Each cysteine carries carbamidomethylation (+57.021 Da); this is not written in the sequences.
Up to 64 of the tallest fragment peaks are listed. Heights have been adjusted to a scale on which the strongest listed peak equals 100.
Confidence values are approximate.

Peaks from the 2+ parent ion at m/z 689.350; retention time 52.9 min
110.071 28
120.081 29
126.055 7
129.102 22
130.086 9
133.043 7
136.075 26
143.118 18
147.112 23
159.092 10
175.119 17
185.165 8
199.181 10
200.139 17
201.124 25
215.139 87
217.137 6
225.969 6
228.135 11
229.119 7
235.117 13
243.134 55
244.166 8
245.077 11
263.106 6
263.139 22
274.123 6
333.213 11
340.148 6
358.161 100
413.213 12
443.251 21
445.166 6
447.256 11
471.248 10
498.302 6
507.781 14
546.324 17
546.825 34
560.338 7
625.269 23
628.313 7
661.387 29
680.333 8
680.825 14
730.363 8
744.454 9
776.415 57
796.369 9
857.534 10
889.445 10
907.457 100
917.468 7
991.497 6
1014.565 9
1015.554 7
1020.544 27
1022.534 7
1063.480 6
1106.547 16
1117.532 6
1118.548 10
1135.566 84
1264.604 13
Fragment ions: y1 +K = 147.112; y3 +SV = 333.213; y4 +N = 447.256; y5 +L = 560.338; y6 +T = 661.387; y7 +D = 776.415; y8 +M = 907.457; y9 +I = 1020.544; y10 +D = 1135.566; y11 +E = 1264.604; b2 +LE = 243.134; b3 +D = 358.161; b4 +I = 471.248; y1-H2O = 129.102; y1-NH3 = 130.086; y8-H2O = 889.445; y10-NH3 = 1118.548; b3-H2O = 340.148; a2 = 215.139; a4 = 443.251; internal-LN-CO = 200.139; internal-DI-CO = 201.124; internal-LN = 228.135; internal-DI = 229.119; internal-ED = 245.077
Peptide candidates:
1. LEDIMDTLNSVK: secure
Mods: none | Calculated monoisotopic mass: 1376.6857 Da | Intensity explained: 62% | Precursor neutral mass: 1376.685 Da

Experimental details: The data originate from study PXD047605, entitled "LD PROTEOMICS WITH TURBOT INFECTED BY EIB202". The sample analysed here came from Scophthalmus maximus. The sample: material: liver lipid droplets; time: 48 hours post-injection; treatment: PBS injection (control). For digestion, trypsin was used. The fragmentation method was HCD, and the measurements were made on Q Exactive HF.